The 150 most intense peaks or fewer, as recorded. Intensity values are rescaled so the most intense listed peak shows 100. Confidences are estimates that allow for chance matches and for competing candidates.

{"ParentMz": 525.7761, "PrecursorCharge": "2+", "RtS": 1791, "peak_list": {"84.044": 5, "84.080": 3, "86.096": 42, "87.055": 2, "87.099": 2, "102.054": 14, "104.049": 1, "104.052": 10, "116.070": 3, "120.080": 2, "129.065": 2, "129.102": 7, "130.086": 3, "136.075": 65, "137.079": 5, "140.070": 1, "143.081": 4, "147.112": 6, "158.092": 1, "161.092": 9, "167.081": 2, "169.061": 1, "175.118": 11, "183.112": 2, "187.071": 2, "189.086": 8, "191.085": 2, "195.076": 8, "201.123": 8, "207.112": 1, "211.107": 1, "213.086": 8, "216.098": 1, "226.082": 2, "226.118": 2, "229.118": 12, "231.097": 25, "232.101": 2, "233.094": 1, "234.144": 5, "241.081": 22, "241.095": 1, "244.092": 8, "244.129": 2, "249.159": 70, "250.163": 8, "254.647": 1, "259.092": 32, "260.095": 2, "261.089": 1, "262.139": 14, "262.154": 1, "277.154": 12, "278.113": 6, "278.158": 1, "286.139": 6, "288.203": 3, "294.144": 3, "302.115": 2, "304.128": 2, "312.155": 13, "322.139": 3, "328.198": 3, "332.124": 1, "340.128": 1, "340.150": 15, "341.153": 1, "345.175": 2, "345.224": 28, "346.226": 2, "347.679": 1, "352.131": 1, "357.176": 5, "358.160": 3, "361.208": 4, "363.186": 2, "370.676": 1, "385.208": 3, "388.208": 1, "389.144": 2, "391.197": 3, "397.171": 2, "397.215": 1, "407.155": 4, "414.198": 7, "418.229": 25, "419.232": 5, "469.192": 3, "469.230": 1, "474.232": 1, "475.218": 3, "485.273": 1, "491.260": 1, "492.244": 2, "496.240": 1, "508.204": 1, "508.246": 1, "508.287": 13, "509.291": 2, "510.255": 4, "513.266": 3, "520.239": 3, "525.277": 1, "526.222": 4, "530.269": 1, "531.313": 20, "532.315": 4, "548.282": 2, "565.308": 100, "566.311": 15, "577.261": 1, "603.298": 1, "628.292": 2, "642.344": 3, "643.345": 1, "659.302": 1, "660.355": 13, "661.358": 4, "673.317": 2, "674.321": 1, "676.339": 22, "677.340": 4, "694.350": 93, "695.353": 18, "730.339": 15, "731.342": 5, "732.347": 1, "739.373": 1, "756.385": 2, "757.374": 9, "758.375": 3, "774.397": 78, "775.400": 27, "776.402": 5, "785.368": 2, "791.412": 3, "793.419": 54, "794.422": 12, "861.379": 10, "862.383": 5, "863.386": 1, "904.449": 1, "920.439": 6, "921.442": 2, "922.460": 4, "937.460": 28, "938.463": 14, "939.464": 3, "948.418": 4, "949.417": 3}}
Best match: LYNEIGVDK
How sure: 99%
Alternative assignments: none
Mods: none; Molecular formula: C47H75N11O16; Mass error: -1.6 ppm; Matched intensity: 43%; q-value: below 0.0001; Residues whose order the peaks leave open: none
Annotated peaks:
m/z 147.112: y1
m/z 262.139: y2
m/z 361.208: y3
m/z 418.229: y4
m/z 531.313: y5
m/z 660.355: y6
m/z 774.397: y7
m/z 937.460: y8
m/z 469.230: y8++
m/z 277.154: b2
m/z 391.197: b3
m/z 520.239: b4
m/z 129.102: y1-H2O
m/z 130.086: y1-NH3
m/z 244.129: y2-H2O
m/z 642.344: y6-H2O
m/z 756.385: y7-H2O
m/z 757.374: y7-NH3
m/z 920.439: y8-NH3
m/z 673.317: b6-NH3
m/z 249.159: a2
m/z 492.244: a4
m/z 357.176: int(NEI)
m/z 385.208: int(IGVD)
m/z 389.144: int(YNE-H2O)
m/z 407.155: int(YNE)
m/z 414.198: int(NEIG)
m/z 84.044: immonium E-H2O
m/z 84.080: immonium K-NH3
m/z 86.096: immonium L/I
m/z 87.055: immonium N
m/z 102.054: immonium E
m/z 136.075: immonium Y
m/z 87.099: immonium L/I isotope
m/z 137.079: immonium Y isotope
m/z 250.163: a2 isotope
m/z 278.158: b2 isotope
m/z 419.232: y4 isotope
m/z 532.315: y5 isotope
m/z 643.345: y6-H2O isotope
m/z 661.358: y6 isotope
m/z 674.321: b6-NH3 isotope
m/z 758.375: y7-NH3 isotope
m/z 775.400: y7 isotope
m/z 776.402: y7 2nd isotope
m/z 921.442: y8-NH3 isotope
m/z 938.463: y8 isotope
m/z 939.464: y8 2nd isotope
Apparently also in the isolation window: EEVEGYGLR/2 at m/z 526.26, with y1 175.118, b2 259.092, y2 288.203, y3 345.224, b3 358.160, y4 508.287, y5 565.308, y6 694.350, y7 793.419, y8 922.460

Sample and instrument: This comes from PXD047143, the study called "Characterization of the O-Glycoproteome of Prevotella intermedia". Sampled organism(s): Prevotella intermedia ATCC 25611 = DSM 20706. Proteins were digested with trypsin. Instrument of acquisition: Orbitrap Fusion Lumos.